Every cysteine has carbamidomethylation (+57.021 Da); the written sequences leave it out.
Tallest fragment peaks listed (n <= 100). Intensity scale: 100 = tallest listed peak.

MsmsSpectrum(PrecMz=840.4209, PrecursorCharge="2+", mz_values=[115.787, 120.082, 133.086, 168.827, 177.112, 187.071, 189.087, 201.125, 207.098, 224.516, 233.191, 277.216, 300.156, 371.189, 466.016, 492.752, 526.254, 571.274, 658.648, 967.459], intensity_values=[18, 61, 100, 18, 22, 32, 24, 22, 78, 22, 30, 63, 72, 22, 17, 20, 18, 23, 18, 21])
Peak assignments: 207.098 -> y2 +TS; 187.071 -> b2 +DA; 300.156 -> b3 +L; 371.189 -> b4 +A; 571.274 -> b6 +AE; 189.087 -> y2-H2O; 201.125 -> VT internal; 120.082 -> immonium F
Top hit: DALAAEIETALEFVTS, probability 0.90
Monoisotopic mass: 1678.8301 Da; Precursor mass error: -1.7 ppm; Intensity explained: 48%; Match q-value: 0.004; Precursor neutral mass: 1678.827 Da; Cleavage: one end was not made by the enzyme; Residues whose order the peaks leave open: D1-A2, A5-E6, I7-V14, T15-S16

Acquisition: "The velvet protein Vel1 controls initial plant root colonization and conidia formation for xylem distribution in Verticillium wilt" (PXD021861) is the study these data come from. The analysed material came from Verticillium dahliae JR2. Sample details: strain: JR2; material: mycelium; medium: potato dextrose medium; time: 72 h growth; extract: GFP-Trap affinity pull-down. Peptides were generated by digestion with trypsin. The spectra were recorded on Q Exactive HF. Where isotope peaks gave a fragment's charge, it was converted to its singly charged m/z.